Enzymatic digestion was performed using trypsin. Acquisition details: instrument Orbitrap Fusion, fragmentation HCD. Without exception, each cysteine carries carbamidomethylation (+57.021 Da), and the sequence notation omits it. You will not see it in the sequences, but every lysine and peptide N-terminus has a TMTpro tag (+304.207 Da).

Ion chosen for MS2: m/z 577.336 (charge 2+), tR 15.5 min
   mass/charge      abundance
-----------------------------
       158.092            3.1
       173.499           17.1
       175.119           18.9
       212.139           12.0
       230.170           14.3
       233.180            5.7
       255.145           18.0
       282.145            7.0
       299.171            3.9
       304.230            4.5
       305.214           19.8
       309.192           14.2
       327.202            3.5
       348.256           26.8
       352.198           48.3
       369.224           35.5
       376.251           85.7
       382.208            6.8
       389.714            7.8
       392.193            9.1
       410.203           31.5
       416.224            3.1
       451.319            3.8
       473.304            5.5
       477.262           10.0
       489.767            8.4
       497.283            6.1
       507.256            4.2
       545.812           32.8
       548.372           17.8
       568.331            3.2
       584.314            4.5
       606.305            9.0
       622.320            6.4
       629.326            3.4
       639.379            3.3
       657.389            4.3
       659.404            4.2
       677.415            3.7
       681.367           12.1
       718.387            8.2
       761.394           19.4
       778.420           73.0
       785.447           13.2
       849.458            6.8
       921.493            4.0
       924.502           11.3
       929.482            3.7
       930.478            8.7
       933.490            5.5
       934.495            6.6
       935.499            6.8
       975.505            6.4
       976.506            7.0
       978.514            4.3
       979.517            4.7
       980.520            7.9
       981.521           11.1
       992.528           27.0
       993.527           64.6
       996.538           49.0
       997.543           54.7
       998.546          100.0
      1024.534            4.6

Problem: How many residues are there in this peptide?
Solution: Length: 8 residues.

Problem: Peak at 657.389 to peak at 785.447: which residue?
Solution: The residue mass of glutamine (Q) is 128.059, which matches the gap of 128.058.

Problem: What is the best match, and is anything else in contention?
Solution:
#1 APPSQPPR - almost certain

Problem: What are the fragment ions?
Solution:
- y1, 175.12
- y3, 369.22
- y4, 497.28
- y5, 584.31
- y6, 681.37
- y7, 778.42
- y7^2+, 389.71
- b1, 376.25
- b2, 473.30
- b4, 657.39
- b5, 785.45
- y1-NH3, 158.09
- y2-NH3, 255.15
- y3-NH3, 352.20
- y7-NH3, 761.39
- b4-H2O, 639.38
- a1, 348.26
- precursor-H2O^2+, 568.33
- internal-PPS, 282.15
- internal-PPSQ, 410.20
- internal-PPSQP, 507.26
- cleaved tag, 305.21